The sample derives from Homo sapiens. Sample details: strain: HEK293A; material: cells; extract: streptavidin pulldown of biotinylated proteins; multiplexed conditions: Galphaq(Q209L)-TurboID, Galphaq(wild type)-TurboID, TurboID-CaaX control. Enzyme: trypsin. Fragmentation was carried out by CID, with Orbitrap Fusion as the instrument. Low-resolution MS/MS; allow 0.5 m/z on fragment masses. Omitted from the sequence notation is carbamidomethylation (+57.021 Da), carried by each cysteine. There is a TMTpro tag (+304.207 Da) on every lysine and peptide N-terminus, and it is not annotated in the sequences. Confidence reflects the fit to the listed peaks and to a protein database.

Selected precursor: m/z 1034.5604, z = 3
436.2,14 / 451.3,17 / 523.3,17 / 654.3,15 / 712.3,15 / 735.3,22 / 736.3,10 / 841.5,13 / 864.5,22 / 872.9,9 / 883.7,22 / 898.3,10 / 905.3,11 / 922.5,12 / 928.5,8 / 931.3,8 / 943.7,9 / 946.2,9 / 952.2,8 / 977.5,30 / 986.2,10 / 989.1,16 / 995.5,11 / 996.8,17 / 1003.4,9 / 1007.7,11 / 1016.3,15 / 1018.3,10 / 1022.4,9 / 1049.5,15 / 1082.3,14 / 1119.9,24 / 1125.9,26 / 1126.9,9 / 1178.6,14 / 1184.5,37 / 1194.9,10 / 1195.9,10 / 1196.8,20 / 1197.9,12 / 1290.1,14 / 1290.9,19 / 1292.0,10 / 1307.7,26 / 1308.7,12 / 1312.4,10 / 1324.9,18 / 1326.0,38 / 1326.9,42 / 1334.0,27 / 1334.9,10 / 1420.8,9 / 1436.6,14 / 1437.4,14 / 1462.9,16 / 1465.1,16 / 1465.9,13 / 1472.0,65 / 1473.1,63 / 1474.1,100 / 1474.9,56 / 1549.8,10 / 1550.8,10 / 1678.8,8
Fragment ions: b18²⁺ 1326.0, y15²⁺ 1184.5, y18²⁺ 1334.0, b9 1307.7, y4 1125.9, y14²⁺ 1119.9, b5 864.5, y2 883.7, b4 735.3, y5 1196.8, y6 1324.9, y3 996.8, y1 451.3, b2 523.3, b15²⁺ 989.1, b9²⁺ 654.3, b7 1049.5, y13-H2O²⁺ 1082.3, b1 436.2, b8 1178.6, y9²⁺ 841.5, y5+i 1197.9, b9+i 1308.7, y12-H2O²⁺ 1018.3, b4+i 736.3, y10²⁺ 898.3, b11 1549.8, b11+i 1550.8, y4+i 1126.9, b10 1420.8, b12 1678.8
Candidates:
#1 MSPDEGQEELEEVQAELKK (0.99)
Chemical formula: C115[13C]21H224N26[15N]6O46S | Precursor error: +5.6 ppm | Intensity explained: 44% | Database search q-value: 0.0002 | Protein match: Putative divalent cation/proton antiporter TMEM165 (TMEM165, Q9HC07)